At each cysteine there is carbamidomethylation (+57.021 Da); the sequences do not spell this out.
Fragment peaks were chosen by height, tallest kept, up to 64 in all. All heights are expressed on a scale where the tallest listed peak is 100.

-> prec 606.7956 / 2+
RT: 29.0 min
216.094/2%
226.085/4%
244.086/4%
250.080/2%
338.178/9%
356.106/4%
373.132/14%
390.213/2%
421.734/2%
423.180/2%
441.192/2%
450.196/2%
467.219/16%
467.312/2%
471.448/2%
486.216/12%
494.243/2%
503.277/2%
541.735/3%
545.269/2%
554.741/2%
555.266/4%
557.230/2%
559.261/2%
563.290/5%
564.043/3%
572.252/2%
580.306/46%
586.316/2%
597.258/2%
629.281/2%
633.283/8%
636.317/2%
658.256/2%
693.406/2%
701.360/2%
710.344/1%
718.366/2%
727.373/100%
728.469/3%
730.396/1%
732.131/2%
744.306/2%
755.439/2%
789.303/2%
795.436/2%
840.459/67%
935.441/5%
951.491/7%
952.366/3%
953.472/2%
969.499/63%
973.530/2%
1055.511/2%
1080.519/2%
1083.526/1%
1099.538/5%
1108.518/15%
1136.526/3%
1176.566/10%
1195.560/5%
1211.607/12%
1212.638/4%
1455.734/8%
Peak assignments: 216.09 = a(2); 338.18 = y(2); 356.11 = b(3)-NH3; 373.13 = b(3); 450.20 = y(3)-NH3; 467.22 = y(3); 486.22 = b(4); 580.31 = y(4); 633.28 = b(5); 710.34 = y(5)-NH3; 727.37 = y(5); 840.46 = y(6); 951.49 = y(7)-H2O; 969.50 = y(7); 1080.52 = y(8)-H2O
Candidate: NEELFIEYR
How sure: 0.99
Close rivals: none
Modifications: none
Elemental formula: C55H81N13O18
Calculated mass: 1211.5823 Da
Share of listed intensity explained: 70%
Cleavages seen: 6 of 8
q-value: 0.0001
Precursor neutral mass: 1211.577 Da
Order not shown by the fragments: N1-E2, Y8-R9

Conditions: The sample originates from Periconia digitata. Conditions of this sample: strain: Y3 (CNCM I-4278); material: mycelium. Digestion enzyme: trypsin. Run on timsTOF Pro.